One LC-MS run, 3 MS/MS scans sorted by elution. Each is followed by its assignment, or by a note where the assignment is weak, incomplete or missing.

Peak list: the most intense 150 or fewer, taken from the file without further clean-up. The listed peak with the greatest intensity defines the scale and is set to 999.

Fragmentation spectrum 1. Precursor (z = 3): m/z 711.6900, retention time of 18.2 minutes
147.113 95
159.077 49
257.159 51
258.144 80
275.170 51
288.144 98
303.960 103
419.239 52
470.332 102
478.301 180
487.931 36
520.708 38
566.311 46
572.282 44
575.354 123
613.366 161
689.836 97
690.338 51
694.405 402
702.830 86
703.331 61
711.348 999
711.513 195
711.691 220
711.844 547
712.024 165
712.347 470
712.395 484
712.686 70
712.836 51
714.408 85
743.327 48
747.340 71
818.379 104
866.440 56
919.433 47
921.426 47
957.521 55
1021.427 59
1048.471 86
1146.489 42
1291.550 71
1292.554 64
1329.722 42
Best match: IRDQM(+31.99)AATEQDKTPLQQK [0.80]
Labelled peaks:
precursor^3+	711.691
precursor^3+ iso1	712.024
y5	613.366
b7	818.379
y1	147.113
b9	1048.471
y6	714.408
y2-NH3	258.144
b6	747.340
b11	1291.550
b11 iso1	1292.554
y8	957.521
y2-H2O	257.159
y2	275.170
b16-NH3^2+	921.426
b8	919.433

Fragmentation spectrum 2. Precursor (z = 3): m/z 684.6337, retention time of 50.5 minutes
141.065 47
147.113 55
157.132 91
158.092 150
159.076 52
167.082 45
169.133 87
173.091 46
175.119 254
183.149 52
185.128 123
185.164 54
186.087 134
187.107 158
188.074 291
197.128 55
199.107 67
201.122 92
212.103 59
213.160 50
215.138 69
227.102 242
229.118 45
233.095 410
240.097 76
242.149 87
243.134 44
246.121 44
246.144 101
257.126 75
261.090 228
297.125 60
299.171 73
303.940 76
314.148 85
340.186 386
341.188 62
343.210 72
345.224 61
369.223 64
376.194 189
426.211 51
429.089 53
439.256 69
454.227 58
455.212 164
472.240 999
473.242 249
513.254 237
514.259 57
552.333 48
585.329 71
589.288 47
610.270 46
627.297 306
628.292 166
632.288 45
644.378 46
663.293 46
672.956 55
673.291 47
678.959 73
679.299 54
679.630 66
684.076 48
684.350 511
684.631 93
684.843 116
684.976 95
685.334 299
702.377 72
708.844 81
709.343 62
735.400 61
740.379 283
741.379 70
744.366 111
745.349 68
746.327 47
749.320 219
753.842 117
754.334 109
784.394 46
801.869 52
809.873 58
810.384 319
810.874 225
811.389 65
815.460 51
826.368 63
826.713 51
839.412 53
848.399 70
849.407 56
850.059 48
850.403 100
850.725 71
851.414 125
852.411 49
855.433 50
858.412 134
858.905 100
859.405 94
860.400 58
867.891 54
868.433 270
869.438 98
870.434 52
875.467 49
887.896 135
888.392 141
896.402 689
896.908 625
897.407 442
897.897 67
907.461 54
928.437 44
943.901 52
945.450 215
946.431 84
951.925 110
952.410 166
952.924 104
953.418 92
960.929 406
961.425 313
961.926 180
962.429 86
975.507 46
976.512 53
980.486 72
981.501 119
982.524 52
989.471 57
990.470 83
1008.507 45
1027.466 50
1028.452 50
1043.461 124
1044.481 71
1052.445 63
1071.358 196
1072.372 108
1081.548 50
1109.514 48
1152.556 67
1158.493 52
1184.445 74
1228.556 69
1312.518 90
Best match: MEGDLNEMEIQLNHSNR, carrying a sodium ion in place of a proton (+21.982 Da) at an undetermined site [0.90]
Labelled peaks:
y15^2+	896.402
y15^2+ iso1	896.908
y15^2+ iso2	897.407
a2	233.095
y16^2+	960.929
y13^2+	810.384
y16^2+ iso1	961.425
y5	627.297
y6	740.379
y7	868.433
y1	175.119
y4	513.254
b2	261.090
b9	1071.358
y3	376.194
y16^2+ iso2	961.926
y16-NH3^2+	952.410
y1-NH3	158.092
y15-NH3^2+ iso1	888.392
y15-NH3^2+	887.896
y7-NH3	851.414
y12^2+	753.842
y16-H2O^2+	951.925
y7 iso1	869.438
precursor^3+	684.631
internal DL-CO	201.122
b11	1312.518
internal IQ	242.149
y16^2+ iso3	962.429
y5^2+	314.148
y4^2+	257.126
b10	1184.445
precursor-NH3^3+	678.959
y6 iso1	741.379
precursor-NH3^3+ iso2	679.630
y4 iso1	514.259
y14^2+	867.891
precursor-NH3^3+ iso1	679.299
y13-NH3^2+	801.869
y7 iso2	870.434
y7-NH3^2+	426.211
y7-NH3 iso1	852.411
y5-NH3	610.270
y10^2+	632.288
internal DL	229.118

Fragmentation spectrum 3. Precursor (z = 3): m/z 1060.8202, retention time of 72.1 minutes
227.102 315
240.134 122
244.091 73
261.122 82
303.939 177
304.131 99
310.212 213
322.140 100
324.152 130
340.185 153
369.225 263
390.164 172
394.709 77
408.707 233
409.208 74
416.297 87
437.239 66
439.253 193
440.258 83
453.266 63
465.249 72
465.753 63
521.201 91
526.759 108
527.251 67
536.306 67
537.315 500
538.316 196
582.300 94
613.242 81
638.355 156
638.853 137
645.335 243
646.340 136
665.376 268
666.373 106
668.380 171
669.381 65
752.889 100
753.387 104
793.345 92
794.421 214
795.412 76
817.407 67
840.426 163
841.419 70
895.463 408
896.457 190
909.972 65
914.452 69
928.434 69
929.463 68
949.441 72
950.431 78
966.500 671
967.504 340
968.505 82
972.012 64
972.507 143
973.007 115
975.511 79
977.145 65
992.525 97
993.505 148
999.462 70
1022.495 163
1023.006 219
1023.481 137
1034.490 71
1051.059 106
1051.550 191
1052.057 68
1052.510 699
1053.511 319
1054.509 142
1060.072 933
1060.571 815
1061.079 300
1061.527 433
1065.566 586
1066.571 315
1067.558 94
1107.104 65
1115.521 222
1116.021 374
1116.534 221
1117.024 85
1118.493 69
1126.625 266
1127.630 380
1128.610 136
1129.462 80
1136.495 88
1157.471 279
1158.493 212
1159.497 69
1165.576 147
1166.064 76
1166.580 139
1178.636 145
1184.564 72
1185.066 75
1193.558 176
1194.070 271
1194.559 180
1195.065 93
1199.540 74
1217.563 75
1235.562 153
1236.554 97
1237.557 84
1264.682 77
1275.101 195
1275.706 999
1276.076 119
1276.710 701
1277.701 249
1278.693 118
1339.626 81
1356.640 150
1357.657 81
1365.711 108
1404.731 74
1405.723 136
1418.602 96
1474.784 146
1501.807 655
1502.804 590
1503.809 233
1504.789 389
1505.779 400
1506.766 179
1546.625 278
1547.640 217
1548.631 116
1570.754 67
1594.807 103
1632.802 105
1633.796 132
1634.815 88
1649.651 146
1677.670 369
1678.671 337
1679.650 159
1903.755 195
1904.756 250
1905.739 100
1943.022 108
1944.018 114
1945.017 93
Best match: VSAENEYGVGEPYEMPEPIVATEQPAPPR with an aluminium ion in place of three protons (+23.958 Da) (unlocalised) [0.90]
Labelled peaks:
y12	1275.706
y12 iso1	1276.710
y9	966.500
y14	1501.807
y14 iso1	1502.804
y10	1065.566
y5	537.315
y8	895.463
y9 iso1	967.504
y10 iso1	1066.571
y6	665.376
y3	369.225
y14 iso2	1503.809
y7	794.421
internal PIV	310.212
y5 iso1	538.316
internal EPIV	439.253
internal EPY	390.164
b15	1679.650
y12^2+	638.355
internal EPI	340.185
y11	1178.636
y18^2+	1023.481
y12^2+ iso1	638.853
b3-H2O	240.134
y23^2+	1276.076
b7	793.345
internal EPIV iso1	440.258
y9 iso2	968.505
b6-NH3	613.242
y13	1404.731
b9	949.441
internal PEPIV	536.306
internal PEPI	437.239

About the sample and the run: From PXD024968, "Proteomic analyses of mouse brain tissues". The material is from Mus musculus. Cleavage enzyme: trypsin. Fragment spectra were generated by HCD and measured on Q Exactive HF.